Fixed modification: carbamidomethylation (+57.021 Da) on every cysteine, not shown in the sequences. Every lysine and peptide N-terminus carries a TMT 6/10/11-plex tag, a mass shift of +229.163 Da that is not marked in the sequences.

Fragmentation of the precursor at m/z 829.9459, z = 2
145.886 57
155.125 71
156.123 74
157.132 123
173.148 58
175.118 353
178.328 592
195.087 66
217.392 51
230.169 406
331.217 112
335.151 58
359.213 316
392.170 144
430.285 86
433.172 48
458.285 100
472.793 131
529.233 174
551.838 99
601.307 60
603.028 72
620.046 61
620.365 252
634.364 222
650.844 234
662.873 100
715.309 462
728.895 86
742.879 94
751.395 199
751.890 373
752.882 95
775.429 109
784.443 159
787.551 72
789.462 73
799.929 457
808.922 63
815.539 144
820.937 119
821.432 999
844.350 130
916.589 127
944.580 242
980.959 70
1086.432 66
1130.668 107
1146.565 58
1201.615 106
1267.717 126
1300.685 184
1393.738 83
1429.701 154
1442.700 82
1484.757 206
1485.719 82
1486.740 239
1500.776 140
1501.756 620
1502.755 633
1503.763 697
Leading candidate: EVKEWHGCR (prob. 0.99)
Molecular formula: C67[13C]8H117N19[15N]2O19S
Mass error: +0.5 ppm
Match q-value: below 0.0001
Protein: ATP-dependent RNA helicase DDX1 (DDX1, Q92499)
Taxon: Homo sapiens
Precursor neutral mass: 1657.877 Da
What each peak is: y1 at 175.118, internal-HG at 195.087, intact tag at 230.169, a1 at 331.217, y2 at 335.151, b1 at 359.213, y3 at 392.170, a2 at 430.285, b2 at 458.285, b4(2+) at 472.793, y4 at 529.233, y7(2+) at 601.307, b6(2+) at 634.364, y8(2+) at 650.844, b7(2+) at 662.873, y5 at 715.309, b8(2+) at 742.879, a3 at 787.551, b3 at 815.539, parent-H2O(2+) at 820.937, parent-NH3(2+) at 821.432, y6 at 844.350, a4 at 916.589, b4 at 944.580, b5 at 1130.668, y7 at 1201.615, b6 at 1267.717, y8 at 1300.685, b8 at 1484.757

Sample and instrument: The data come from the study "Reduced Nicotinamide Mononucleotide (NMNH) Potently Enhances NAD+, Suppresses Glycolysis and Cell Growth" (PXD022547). Taxon: Homo sapiens. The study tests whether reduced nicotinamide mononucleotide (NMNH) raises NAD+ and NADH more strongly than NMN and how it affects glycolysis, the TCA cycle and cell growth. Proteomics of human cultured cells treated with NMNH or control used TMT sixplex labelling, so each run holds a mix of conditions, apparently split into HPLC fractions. The sample: material: cultured cells. Cleaved with trypsin. Note that the data were acquired on Orbitrap Fusion Lumos with HCD fragmentation.